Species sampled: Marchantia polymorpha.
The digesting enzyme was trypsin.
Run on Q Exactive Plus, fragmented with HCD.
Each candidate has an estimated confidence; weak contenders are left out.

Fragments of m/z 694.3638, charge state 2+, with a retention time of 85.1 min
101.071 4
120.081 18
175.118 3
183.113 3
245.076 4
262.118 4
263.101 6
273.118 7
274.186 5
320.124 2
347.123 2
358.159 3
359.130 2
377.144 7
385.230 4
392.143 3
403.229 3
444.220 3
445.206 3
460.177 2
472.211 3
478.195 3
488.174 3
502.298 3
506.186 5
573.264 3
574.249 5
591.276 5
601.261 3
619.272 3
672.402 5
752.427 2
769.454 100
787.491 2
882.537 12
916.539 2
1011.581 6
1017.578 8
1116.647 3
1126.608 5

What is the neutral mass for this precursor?
Multiplying (m/z − 1.00728) by 2 gives a neutral mass of 1386.713 Da.

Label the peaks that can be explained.
immonium F 120.081 | y1 175.118 | internal-DE 245.076 | b3 262.118 | internal-FD 263.101 | y2 274.186 | internal-GFD 320.124 | internal-DEL 358.159 | b4-H2O 359.130 | b4 377.144 | y7++ 385.230 | internal-FDE 392.143 | y3 403.229 | a5 478.195 | b5-H2O 488.174 | y4 502.298 | b5 506.186 | a6 591.276 | b6-H2O 601.261 | b6 619.272 | y6 672.402 | y7-NH3 752.427 | y7 769.454 | y8 882.537 | y9 1011.581 | y10 1126.608

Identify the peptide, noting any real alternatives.
GGFDELPGLVEVR, 99%

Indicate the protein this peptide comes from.
DUF1995 domain-containing protein (AXG93_4085s1120, A0A176WJB0), residues 91 to 103.

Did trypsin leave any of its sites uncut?
No missed cleavages.

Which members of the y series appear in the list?
y1, y2, y3, y4, y6, y7, y8, y9 and y10.

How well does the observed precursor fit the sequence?
m/z calculated: 694.3644. Resulting error: -0.9 ppm.